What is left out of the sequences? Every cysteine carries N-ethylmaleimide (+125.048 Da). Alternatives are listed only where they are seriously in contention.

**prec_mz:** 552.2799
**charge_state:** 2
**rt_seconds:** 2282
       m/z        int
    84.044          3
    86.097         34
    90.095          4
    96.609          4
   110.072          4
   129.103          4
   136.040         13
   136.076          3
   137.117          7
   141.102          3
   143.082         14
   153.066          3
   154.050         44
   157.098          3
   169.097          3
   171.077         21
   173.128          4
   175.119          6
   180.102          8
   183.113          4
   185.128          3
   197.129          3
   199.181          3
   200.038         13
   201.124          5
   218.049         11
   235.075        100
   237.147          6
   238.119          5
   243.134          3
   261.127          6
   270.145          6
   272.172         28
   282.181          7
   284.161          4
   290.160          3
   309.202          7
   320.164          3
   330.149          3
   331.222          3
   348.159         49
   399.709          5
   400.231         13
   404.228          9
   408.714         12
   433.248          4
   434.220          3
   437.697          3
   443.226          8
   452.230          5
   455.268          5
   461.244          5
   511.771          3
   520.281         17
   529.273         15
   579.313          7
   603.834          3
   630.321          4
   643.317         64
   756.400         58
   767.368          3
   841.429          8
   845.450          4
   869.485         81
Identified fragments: 175.119 = y1+ +R; 272.172 = y2+ +P; 400.231 = y3+ +Q; 529.273 = y4+ +E; 643.317 = y5+ +N; 756.400 = y6+ +L; 869.485 = y7+ +L; 235.075 = b2+ +SM(+15.99); 348.159 = b3+ +L; 461.244 = b4+ +L; 171.077 = b2-CH4SO+; 284.161 = b3-CH4SO+; 330.149 = b3-H2O+; 320.164 = a3+; 433.248 = a4+; 520.281 = prec-CH4SO++; 261.127 = internal M(+15.99)L; 84.044 = immonium E-H2O; 86.097 = immonium L/I
Best hit: SM(+15.99)LLNEQPR
ID confidence: almost certain
Modifications: oxidation on M2
Formula: C45H78N14O16S
Monoisotopic mass: 1102.5441 Da
Precursor error: +1.0 ppm
Explained intensity: 65%
Source protein: 2-hydroxyacyl-CoA lyase (Hacl, Q7K3B7)
Precursor neutral mass: 1102.545 Da

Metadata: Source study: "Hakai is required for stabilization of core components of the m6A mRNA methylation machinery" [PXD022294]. The sample under study is from Drosophila melanogaster. Conditions of this sample: strain: S2R+; material: cells; silac mix: Hakai knockdown (heavy) vs lacZ control knockdown (light), forward. The sample was digested using trypsin. Note that the data were acquired on Q Exactive Plus with HCD fragmentation.